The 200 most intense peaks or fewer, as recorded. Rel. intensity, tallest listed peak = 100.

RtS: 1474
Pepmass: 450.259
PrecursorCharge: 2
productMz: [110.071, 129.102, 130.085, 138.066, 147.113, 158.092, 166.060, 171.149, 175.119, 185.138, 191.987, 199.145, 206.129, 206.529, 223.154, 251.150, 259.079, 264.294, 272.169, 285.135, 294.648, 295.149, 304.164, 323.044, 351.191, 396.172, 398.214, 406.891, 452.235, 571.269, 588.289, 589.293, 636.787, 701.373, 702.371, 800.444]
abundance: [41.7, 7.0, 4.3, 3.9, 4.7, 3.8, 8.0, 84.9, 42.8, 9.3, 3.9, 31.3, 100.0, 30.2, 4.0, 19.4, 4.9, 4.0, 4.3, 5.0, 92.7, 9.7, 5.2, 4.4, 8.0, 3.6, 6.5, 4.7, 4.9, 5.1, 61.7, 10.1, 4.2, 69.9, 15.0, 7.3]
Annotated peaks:
m/z 175.119: y1 +R
m/z 304.164: y2 +E
m/z 588.289: y4 +HF
m/z 294.648: y4^2+
m/z 701.373: y5 +I
m/z 351.191: y5^2+
m/z 800.444: y6 +V
m/z 199.145: b2 +VV
m/z 158.092: y1-NH3
m/z 571.269: y4-NH3
m/z 171.149: a2
m/z 223.154: internal IH-CO
m/z 251.150: internal IH
m/z 285.135: internal HF
m/z 110.071: Imm-H
m/z 295.149: y4^2+ isotope
m/z 589.293: y4 isotope
m/z 702.371: y5 isotope
Assignment: VVIHFER
P(correct): 99%
Close rivals: n/a
Modified residues: none; Elemental formula: C42H66N12O10; Monoisotopic mass: 898.5025 Da; Bond coverage: 5 of 6; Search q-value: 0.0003; Measured neutral mass: 898.503 Da; Residues whose order the peaks leave open: H4-F5

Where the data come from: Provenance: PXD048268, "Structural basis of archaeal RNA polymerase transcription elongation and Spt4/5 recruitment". Source organism: Pyrococcus furiosus. The sample: strain: HisOnly; material: His-tag affinity eluate from cell lysate; genotype: plasmid expressing 6xHis-tag only; treatment: pulldown bait: His-tag only (control); time: 12 hours growth; medium: half-strength SME with yeast extract, peptone, pyruvate; setting: 95 °C, anaerobic. Proteins were cut into peptides with trypsin. Recorded on Q Exactive HF.